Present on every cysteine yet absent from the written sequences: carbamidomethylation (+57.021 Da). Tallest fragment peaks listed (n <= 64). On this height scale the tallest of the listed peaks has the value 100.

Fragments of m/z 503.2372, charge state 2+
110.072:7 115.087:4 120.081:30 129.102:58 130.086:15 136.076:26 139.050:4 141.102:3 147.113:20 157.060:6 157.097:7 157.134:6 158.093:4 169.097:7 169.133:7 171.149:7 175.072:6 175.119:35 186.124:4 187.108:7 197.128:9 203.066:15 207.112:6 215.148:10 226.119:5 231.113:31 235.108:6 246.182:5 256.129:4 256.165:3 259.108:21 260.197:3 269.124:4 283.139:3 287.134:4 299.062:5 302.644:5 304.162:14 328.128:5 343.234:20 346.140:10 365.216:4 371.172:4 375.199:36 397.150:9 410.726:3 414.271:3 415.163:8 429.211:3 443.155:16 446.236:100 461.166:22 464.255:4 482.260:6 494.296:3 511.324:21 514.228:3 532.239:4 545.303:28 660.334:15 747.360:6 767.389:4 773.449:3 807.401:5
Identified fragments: 175.119 y1, 304.162 y2, 375.199 y3, 446.236 y4, 545.303 y5, 660.334 y6, 747.360 y7, 259.108 b2, 346.140 b3, 461.166 b4, 158.093 y1-NH3, 287.134 y2-NH3, 429.211 y4-NH3, 328.128 b3-H2O, 443.155 b4-H2O, 231.113 a2, 175.072 int(SD-CO), 203.066 int(SD), 207.112 int(FS-CO), 235.108 int(FS), 120.081 immonium F
Likeliest peptide: (pyro)-QFSDVAAER - 99%
Mods: cyclisation to pyroglutamate on the N-terminus | Formula: C43H64N12O16 | Calculated mass: 1004.4563 Da | Intensity explained: 54% | Cleavages seen: 7 of 8 | Protein match: Small ribosomal subunit protein uS5c (LOC100841719, I1HD01) | Organism: Brachypodium distachyon

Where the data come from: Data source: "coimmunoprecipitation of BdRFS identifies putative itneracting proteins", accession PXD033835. This sample is of Brachypodium distachyon origin. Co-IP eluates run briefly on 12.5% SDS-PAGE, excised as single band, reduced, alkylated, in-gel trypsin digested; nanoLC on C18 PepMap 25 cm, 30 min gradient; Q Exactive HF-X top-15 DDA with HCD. The sample: material: leaf; health: healthy; extract: co-immunoprecipitation eluate, in-gel trypsin digest. The protein sample was treated with trypsin for digestion. Peptides were fragmented with HCD.